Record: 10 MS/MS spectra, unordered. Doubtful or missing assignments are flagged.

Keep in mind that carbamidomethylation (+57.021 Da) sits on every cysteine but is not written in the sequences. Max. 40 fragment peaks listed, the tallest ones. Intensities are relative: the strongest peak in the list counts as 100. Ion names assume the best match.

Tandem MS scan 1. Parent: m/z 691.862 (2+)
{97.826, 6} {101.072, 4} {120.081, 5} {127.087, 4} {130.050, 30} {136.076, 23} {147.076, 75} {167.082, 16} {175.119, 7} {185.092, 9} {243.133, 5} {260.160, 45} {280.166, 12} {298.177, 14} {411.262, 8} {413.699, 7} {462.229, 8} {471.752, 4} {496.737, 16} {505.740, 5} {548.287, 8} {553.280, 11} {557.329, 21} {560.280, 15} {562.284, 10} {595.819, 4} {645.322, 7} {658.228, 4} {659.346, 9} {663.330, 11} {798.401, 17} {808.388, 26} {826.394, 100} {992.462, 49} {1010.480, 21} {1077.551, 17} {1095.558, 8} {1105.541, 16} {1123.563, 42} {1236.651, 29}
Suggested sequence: unassigned

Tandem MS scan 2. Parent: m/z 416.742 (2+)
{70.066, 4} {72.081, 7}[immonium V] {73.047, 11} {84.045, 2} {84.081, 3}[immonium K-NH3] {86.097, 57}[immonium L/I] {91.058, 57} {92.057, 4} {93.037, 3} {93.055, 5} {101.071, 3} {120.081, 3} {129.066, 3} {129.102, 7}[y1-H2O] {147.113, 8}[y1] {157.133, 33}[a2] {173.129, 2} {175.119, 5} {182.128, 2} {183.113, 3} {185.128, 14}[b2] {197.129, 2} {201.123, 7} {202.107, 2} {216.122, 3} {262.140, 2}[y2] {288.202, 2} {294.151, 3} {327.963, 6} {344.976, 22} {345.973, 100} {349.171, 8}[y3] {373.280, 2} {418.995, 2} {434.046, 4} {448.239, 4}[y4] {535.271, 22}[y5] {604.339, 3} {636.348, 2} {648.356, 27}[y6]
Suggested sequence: ALISVSDK [highly likely]

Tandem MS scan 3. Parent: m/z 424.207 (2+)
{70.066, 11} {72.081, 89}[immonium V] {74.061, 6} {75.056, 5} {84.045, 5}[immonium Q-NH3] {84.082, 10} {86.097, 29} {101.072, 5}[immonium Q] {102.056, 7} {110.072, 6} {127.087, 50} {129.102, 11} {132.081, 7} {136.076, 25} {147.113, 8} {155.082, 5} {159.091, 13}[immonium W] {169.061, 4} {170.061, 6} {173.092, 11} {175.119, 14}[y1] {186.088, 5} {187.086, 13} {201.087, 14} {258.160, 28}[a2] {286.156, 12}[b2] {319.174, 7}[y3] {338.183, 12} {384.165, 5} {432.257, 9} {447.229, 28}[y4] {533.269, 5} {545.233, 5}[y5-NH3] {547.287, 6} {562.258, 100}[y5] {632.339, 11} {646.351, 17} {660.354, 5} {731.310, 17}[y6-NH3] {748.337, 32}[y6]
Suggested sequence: VWDQSGR [highly likely]

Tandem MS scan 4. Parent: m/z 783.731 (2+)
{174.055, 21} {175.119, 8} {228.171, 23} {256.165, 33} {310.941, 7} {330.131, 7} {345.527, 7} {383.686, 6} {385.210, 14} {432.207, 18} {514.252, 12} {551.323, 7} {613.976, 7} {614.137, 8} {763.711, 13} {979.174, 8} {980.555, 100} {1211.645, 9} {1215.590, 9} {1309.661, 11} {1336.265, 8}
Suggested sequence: not identified

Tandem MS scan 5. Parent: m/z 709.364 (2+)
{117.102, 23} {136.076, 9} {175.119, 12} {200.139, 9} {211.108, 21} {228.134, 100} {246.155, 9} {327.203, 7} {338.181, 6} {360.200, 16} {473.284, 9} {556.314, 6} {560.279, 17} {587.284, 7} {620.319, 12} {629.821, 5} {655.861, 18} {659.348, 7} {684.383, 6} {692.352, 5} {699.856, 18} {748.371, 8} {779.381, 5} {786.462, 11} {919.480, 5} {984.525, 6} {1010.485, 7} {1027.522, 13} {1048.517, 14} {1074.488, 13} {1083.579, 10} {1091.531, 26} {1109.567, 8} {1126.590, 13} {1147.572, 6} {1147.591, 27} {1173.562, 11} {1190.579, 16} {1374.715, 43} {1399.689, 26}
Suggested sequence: unassigned

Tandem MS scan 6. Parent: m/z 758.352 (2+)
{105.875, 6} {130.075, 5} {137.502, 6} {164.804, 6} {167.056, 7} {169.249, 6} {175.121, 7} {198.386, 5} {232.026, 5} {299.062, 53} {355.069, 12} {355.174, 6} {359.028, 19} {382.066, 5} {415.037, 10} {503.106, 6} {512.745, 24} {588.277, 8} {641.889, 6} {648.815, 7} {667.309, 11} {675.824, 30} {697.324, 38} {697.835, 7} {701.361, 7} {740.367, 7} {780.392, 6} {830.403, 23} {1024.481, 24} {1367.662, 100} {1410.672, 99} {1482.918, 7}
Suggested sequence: unknown

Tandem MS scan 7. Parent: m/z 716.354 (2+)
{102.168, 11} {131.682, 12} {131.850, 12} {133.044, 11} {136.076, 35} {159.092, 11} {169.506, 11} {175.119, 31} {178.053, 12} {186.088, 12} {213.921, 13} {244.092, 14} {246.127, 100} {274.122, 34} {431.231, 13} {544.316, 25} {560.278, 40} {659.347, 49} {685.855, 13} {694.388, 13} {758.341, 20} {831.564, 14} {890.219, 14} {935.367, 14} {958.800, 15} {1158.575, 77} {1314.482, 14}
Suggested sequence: unknown

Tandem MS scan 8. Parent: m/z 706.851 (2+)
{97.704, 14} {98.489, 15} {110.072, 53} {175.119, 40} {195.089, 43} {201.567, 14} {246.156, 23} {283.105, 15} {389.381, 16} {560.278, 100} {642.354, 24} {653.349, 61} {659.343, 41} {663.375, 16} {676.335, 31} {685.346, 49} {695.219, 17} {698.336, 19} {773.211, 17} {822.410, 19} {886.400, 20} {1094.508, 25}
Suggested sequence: none found

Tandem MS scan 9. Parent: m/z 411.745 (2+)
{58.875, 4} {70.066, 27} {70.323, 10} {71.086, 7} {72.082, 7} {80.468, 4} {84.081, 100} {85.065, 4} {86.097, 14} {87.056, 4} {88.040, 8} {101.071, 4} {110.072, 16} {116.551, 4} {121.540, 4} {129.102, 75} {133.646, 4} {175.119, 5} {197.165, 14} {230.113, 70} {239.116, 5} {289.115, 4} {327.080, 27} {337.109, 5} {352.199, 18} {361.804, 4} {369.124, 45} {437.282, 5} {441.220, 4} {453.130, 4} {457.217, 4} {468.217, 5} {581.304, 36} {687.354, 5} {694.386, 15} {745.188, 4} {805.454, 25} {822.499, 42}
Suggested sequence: unknown

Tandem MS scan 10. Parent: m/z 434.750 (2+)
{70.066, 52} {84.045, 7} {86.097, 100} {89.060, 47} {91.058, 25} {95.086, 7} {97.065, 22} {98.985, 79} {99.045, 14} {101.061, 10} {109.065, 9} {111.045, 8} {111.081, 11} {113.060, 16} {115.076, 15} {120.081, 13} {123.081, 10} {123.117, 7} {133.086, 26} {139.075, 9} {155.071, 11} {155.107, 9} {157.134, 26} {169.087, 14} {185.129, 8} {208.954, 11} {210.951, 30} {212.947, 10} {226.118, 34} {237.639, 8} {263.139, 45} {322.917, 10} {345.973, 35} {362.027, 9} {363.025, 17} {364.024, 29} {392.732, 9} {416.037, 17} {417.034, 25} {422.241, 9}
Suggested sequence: unassigned

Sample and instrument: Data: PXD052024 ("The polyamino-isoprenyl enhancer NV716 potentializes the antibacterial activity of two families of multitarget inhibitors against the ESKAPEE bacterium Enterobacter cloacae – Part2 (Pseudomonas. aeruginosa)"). Source organism: Pseudomonas aeruginosa BWHPSA046. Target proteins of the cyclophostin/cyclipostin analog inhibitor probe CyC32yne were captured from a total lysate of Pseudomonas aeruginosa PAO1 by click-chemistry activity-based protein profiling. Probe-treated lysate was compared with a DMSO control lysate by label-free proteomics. Digest: trypsin. Mass spectrometer: Q Exactive Plus. Fragments with a clear isotope pattern were recalculated as singly charged ions.